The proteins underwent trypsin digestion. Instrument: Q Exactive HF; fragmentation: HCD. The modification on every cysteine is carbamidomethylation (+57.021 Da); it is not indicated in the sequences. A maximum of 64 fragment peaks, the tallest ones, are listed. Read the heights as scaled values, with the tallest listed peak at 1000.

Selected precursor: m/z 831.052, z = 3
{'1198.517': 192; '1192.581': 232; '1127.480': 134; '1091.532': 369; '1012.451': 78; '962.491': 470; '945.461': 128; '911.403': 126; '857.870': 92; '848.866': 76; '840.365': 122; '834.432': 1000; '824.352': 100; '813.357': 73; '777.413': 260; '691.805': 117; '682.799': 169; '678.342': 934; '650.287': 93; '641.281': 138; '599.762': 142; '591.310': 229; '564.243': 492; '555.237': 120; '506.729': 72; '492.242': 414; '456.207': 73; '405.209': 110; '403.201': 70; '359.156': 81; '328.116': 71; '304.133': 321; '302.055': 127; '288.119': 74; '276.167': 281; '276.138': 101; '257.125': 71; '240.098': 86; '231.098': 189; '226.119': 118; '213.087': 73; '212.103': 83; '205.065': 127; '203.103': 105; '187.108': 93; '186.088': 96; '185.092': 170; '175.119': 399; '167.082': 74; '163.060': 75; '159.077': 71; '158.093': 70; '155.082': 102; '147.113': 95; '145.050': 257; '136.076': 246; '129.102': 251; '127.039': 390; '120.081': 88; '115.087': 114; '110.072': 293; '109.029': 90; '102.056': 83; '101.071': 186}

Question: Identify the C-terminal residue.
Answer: Arginine (R).

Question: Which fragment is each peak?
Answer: 101.071: immonium Q; 102.056: immonium E; 110.072: immonium H; 158.093: y1-NH3; 175.119: y1; 185.092: internal-TT-H2O; 186.088: internal-QG; 187.108: internal-VS; 203.103: internal-TT; 205.065: b2; 213.087: internal-TE-H2O; 231.098: internal-TE; 276.138: a3; 276.167: y2; 288.119: internal-ATD; 304.133: b3; 359.156: internal-TEQ; 403.201: b4; 405.209: y3; 456.207: b9^2; 492.242: y4; 506.729: b10^2; 555.237: b11-H2O^2; 564.243: b11^2; 591.310: y5; 599.762: b12^2; 641.281: b13-H2O^2; 650.287: b13^2; 678.342: y6; 691.805: b14-H2O^2; 777.413: y7; 834.432: y8; 840.365: b8; 848.866: b17-H2O^2; 857.870: b17^2; 911.403: b9; 945.461: y9-NH3; 962.491: y9; 1012.451: b10; 1091.532: y10; 1127.480: b11; 1192.581: y11; 1198.517: b12

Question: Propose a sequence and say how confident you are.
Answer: M[+15.9949]GVVGHDQATDATTEQGVSVSETR
Certainty: strong

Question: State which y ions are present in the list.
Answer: y1, y2, y3, y4, y5, y6, y7, y8, y9, y10 and y11.